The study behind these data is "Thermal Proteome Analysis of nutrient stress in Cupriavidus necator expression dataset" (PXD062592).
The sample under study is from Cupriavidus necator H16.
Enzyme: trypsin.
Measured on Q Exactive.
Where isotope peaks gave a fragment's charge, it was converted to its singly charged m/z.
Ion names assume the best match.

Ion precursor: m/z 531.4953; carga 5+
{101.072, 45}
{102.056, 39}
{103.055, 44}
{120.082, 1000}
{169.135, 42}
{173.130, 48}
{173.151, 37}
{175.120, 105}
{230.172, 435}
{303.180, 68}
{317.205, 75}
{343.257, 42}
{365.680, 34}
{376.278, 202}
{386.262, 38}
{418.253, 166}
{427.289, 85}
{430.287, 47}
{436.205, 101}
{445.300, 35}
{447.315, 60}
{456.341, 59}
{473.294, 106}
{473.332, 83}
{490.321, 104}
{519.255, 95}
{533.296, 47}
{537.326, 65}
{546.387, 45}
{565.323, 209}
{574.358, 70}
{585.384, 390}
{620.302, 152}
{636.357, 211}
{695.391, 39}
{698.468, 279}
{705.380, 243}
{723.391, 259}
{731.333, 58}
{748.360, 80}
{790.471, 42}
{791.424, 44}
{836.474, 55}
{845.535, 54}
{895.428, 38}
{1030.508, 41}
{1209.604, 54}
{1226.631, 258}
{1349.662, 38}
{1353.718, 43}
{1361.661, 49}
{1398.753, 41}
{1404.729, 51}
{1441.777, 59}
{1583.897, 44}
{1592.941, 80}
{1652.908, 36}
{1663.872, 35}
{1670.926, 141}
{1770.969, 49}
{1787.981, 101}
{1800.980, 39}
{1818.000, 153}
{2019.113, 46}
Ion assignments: y1+ at 376.278; y2+ at 490.321; y7+ at 1030.508; y9+ at 1226.631; y10+ at 1583.897; y11+ at 1670.926; y12+ at 1818.000; b1+ at 317.205; b2+ at 418.253; b3+ at 565.323; b4+ at 636.357; b5+ at 723.391; b6+ at 836.474; y2-NH3+ at 473.294; y5-NH3+ at 791.424; y9-NH3+ at 1209.604; y11-H2O+ at 1652.908; y12-NH3+ at 1800.980; b5-H2O+ at 705.380; a3+ at 537.326; a5+ at 695.391; SK[TMT6plex]-H2O internal at 427.289; SK[TMT6plex] internal at 445.300; imm F at 120.082; cleaved tag at 230.172
Sequence: [TMT6plex]-STFASLFSK[TMT6plex]PVAENGFNK[TMT6plex] with a sodium ion in place of a proton (+21.982 Da) (unlocalised)
Confidence: fairly high
From protein: Aconitate hydratase (acnA, Q0K8F1)
Location: 389-406
Precursor neutral mass: 2652.440 Da